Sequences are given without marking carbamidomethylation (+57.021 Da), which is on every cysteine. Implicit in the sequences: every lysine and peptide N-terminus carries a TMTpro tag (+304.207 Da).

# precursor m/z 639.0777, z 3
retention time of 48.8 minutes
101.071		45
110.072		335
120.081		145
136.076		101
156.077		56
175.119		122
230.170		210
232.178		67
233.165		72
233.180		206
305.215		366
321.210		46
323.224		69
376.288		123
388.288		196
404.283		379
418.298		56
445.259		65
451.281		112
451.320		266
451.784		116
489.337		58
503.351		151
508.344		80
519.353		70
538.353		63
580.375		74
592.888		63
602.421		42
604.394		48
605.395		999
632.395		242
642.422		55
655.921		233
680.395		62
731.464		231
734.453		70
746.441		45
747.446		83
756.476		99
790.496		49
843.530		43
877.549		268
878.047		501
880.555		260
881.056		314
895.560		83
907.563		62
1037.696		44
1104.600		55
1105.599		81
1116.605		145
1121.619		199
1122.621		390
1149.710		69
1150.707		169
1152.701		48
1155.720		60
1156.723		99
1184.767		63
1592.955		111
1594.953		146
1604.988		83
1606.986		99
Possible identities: {"VVEVFKPGK": 0.99}
Modified residues: only the fixed ones
Formula: C72[13C]21H154N14[15N]6O21
Calculated mass: 1914.2124 Da
Precursor error: -0.6 ppm
Bond coverage: 8 of 8
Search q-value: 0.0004
Source protein: S-adenosylmethionine decarboxylase proenzyme (AMD1, P17707)
Protein positions: 271-279
Organism: Homo sapiens
Fragment ions:
mz,ion
451.320,y1
508.344,y2
605.395,y3
1037.696,y4
519.353,y4^2
1184.767,y5
592.888,y5^2
642.422,y6^2
756.476,y8^2
404.283,b1
503.351,b2
632.395,b3
731.464,b4
655.921,b6^2
376.288,a1
604.394,a3
734.453,int(FKPG)
120.081,imm. F
305.215,whole tag

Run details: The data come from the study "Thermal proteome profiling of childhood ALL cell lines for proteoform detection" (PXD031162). Organism(s): Homo sapiens. Sample details: material: cells; health: childhood B cell precursor acute lymphoblastic leukemia; extract: soluble protein after heat treatment; fraction: 55. The proteins underwent trypsin digestion. The measurements used Q Exactive HF as the mass spectrometer and HCD for fragmentation.